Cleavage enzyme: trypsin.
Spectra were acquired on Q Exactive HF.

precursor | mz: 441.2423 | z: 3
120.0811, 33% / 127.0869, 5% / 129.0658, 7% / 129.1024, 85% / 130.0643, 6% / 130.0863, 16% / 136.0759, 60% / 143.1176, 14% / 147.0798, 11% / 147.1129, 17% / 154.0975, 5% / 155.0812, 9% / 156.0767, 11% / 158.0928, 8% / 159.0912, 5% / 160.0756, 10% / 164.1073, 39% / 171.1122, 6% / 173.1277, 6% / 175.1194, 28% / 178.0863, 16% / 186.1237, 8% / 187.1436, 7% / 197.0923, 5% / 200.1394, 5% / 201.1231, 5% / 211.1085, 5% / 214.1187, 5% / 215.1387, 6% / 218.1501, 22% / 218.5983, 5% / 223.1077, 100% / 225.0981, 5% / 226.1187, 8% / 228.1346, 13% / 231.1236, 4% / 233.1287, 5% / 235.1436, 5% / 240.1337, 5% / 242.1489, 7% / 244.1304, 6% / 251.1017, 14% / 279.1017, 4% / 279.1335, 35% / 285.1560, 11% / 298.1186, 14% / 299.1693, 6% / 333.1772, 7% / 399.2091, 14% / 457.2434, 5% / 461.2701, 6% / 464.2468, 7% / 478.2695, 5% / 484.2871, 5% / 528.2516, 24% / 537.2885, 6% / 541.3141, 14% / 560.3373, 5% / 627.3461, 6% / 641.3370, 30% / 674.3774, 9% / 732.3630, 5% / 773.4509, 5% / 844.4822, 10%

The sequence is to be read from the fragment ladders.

With a charge of 3+, the precursor at m/z 441.2423 amounts to 1320.705 Da as a neutral molecule.

y ions in order from the C-terminus, measured from water plus a proton (19.018):
y1 147.1129: +128.0951 = K
y2 218.1501: +71.0372 = A
y3 333.1772: +115.0271 = D
y4 461.2701: +128.0929 = K
y5 560.3373: +99.0672 = V
y6 674.3774: +114.0401 = N
y7 773.4509: +99.0735 = V
y8 844.4822: +71.0313 = A
From the final y ion to the full peptide (MH+): 477.23 = a stretch that the mass alone does not identify

That gives <gap 477.23>AVNVKDAK; these steps do not settle the rest.

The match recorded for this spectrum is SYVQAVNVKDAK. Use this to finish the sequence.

Gap 477.23 -> SYVQ (477.222)
The whole peptide comes to 1320.704 Da, against 1320.705 measured.

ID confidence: almost certain, 99%
Peak assignments: 147.1129 y1 | 218.1501 y2 | 333.1772 y3 | 461.2701 y4 | 560.3373 y5 | 674.3774 y6 | 773.4509 y7 | 844.4822 y8 | 251.1017 b2 | 129.1024 y1-H2O | 130.0863 y1-NH3 | 200.1394 y2-H2O | 201.1231 y2-NH3 | 478.2695 y9-NH3²⁺ | 223.1077 a2 | 285.1560 internal AVN | 299.1693 internal VQA | 136.0759 Imm-Y